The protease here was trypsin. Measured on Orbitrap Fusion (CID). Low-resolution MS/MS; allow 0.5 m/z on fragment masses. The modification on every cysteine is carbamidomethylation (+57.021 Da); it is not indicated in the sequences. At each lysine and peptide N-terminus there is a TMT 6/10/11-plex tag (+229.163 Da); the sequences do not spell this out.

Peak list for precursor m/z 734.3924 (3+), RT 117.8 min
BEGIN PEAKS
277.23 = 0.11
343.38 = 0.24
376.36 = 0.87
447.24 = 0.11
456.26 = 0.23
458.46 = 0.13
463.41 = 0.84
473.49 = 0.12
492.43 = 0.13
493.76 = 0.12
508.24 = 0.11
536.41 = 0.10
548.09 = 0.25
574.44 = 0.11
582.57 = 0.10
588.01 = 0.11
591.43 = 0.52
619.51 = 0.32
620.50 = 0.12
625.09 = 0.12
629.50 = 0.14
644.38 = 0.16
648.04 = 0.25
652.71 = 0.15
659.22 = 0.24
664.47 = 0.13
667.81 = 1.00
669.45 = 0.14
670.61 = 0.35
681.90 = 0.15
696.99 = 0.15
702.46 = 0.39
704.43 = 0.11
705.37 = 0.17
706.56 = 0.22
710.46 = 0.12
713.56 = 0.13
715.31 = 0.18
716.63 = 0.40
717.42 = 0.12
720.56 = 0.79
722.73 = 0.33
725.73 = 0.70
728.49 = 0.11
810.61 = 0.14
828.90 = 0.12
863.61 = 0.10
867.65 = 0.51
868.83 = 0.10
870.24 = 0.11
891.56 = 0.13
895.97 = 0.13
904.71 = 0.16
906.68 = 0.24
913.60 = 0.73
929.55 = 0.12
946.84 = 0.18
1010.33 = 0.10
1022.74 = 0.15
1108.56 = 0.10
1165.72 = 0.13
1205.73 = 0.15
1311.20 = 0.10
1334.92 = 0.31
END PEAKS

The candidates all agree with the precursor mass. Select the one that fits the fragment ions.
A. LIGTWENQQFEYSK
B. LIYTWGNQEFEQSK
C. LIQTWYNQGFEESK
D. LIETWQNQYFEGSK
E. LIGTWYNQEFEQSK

B - LIYTWGNQEFEQSK. Ion types: b and y; matched: 5 for A, 13 for B, 6 for C, 5 for D and 11 for E.

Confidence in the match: confident
Identified fragments: 376.36 = y1 +K; 463.41 = y2 +S; 591.43 = y3 +Q; 867.65 = y5 +FE; 343.38 = b1 +L; 619.51 = b3 +IY; 906.68 = b5 +TW; 1205.73 = b8 +GNQ; 1334.92 = b9 +E; 667.81 = b9^2; 870.24 = b12^2 +FEQ; 913.60 = b13^2 +S; 574.44 = y3-17; 904.71 = b13-18^2; 702.46 = y4-18 or b4-18; 720.56 = y4 or b4; 728.49 = precursor-18^3; 620.50 = b3 13C; 868.83 = y5 13C